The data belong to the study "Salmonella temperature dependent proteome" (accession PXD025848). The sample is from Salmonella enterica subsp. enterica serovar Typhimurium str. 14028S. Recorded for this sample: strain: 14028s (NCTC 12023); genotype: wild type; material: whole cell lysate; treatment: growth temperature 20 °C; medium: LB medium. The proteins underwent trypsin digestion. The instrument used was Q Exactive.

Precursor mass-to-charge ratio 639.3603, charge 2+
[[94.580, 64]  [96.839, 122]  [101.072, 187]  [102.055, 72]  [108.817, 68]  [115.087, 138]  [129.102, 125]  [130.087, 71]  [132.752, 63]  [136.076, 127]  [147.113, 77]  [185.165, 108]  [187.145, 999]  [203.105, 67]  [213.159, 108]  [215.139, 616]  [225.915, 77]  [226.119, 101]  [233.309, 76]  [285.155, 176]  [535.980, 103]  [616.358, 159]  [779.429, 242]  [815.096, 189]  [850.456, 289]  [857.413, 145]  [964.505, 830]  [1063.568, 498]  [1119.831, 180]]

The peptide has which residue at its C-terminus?
Residue: lysine (K).

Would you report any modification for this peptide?
No.

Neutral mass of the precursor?
It comes to 1276.706 Da, via (m/z − 1.00728) × 2.

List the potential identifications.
{"TLVNAYQDILK": 0.99}

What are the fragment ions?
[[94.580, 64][unknown]  [96.839, 122][unknown]  [101.072, 187][Q immonium]  [102.055, 72][unknown]  [108.817, 68][unknown]  [115.087, 138][unknown]  [129.102, 125][y1-H2O]  [130.087, 71][y1-NH3]  [132.752, 63][unknown]  [136.076, 127][Y immonium]  [147.113, 77][y1]  [185.165, 108][LV-CO internal]  [187.145, 999][a2]  [203.105, 67][unknown]  [213.159, 108][LV internal]  [215.139, 616][b2]  [225.915, 77][unknown]  [226.119, 101][unknown]  [233.309, 76][unknown]  [285.155, 176][VNA internal]  [535.980, 103][unknown]  [616.358, 159][y5]  [779.429, 242][y6]  [815.096, 189][unknown]  [850.456, 289][y7]  [857.413, 145][unknown]  [964.505, 830][y8]  [1063.568, 498][y9]  [1119.831, 180][unknown]]

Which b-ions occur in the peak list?
b2.

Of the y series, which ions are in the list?
y1, y5, y6, y7, y8 and y9.